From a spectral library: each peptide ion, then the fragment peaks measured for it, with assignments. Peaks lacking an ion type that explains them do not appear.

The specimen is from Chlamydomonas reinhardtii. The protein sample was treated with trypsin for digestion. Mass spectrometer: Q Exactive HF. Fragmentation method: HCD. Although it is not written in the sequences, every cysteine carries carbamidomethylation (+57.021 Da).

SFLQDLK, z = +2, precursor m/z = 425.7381
101.071; 5 (immonium Q)
120.081; 36 (immonium F)
129.102; 9 (y1-H2O)
130.086; 4 (y1-NH3)
147.113; 12 (y1)
207.113; 100 (a2)
235.107; 11 (b2)
242.150; 8 (int(LQ))
244.093; 4 (int(QD))
260.197; 21 (y2)
357.177; 19 (int(LQD))
375.224; 11 (y3)
485.272; 4 (y4-H2O)
486.256; 7 (y4-NH3)
503.282; 7 (y4)
616.367; 27 (y5)
Assignment confidence: 99%

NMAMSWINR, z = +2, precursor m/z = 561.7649
104.054; 34 (immonium M)
159.092; 19 (immonium W)
175.119; 45 (y1)
218.096; 67 (a2)
229.064; 22 (b2-NH3)
246.091; 82 (b2)
289.160; 15 (y2)
317.128; 54 (b3)
402.246; 15 (y3)
588.326; 23 (y4)
675.361; 64 (y5)
806.394; 71 (y6)
877.435; 100 (y7)
Assignment confidence: 99%

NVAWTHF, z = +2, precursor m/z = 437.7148
110.072; 35 (immonium H)
120.081; 9 (immonium F)
159.092; 4 (immonium W)
166.086; 5 (y1)
186.124; 100 (a2)
214.119; 16 (b2)
303.145; 42 (y2)
386.182; 5 (y3-H2O)
404.193; 18 (y3)
496.230; 5 (int(AWTH))
590.273; 7 (y4)
661.307; 12 (y5)
Assignment confidence: 99%